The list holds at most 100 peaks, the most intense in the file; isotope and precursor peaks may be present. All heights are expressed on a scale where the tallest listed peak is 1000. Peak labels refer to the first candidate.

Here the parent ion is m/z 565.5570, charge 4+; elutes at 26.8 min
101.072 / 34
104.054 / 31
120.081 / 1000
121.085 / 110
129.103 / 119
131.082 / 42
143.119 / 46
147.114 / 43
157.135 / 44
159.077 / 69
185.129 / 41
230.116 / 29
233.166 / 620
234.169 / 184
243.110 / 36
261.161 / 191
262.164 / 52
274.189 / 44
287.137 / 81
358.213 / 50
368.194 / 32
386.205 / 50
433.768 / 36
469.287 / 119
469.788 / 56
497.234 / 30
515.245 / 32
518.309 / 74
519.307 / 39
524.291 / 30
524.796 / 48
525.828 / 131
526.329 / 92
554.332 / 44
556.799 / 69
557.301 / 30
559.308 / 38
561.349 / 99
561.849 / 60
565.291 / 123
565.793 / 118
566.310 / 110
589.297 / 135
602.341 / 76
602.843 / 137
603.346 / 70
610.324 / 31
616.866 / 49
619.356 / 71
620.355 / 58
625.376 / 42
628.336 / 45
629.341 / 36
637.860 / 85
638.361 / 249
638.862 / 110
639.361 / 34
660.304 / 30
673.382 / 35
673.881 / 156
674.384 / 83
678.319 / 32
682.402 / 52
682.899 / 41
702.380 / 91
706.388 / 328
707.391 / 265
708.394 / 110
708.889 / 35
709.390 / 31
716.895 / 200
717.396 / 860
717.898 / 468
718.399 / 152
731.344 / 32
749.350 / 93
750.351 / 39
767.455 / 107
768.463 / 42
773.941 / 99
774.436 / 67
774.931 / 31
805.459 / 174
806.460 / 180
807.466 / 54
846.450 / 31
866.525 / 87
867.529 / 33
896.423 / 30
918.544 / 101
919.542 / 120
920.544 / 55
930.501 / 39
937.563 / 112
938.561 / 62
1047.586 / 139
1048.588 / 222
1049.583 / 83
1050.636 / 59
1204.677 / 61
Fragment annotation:
147.114,y1+
554.332,y5+
767.455,y7+
866.525,y8+
433.768,y8++
937.563,y9+
469.287,y9++
1050.636,y10+
525.828,y10++
561.349,y11++
625.376,y12++
682.402,y13++
678.319,b6+
749.350,b7+
896.423,b8+
129.103,y1-H2O+
616.866,y12-NH3++
673.881,y13-NH3++
660.304,b6-H2O+
731.344,b7-H2O+
101.072,Imm-Q
104.054,Imm-M
120.081,Imm-F
121.085,Imm-F isotope
469.788,y9++ isotope
526.329,y10++ isotope
561.849,y11++ isotope
674.384,y13-NH3++ isotope
682.899,y13++ isotope
750.351,b7+ isotope
768.463,y7+ isotope
867.529,y8+ isotope
938.561,y9+ isotope
Best match: TKTDMTAFNQALAVGRPPNVK (confidence 0.99)
Calculated mass: 2258.1841 Da; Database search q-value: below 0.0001; Measured neutral mass: 2258.199 Da; Stretches of unproven order: T1-T6, G15-R16, P17-V20
Likely co-fragmented peptide: FLSAAGVELVSTGGTRK (3+), giving b2+ 261.161, y5+ 518.309, y6+ 619.356, y7+ 706.388, y8+ 805.459, y9+ 918.544, y10+ 1047.586

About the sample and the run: Sample conditions: material: cells; genotype: wild type; treatment: electron donor: methanol; dose: 20 mM; medium: sulfate basal medium with cobalt and vitamin B12; time: mid-exponential phase. Digestion of the proteins employed trypsin. MS instrument: Orbitrap Exploris 480 | fragmentation: HCD.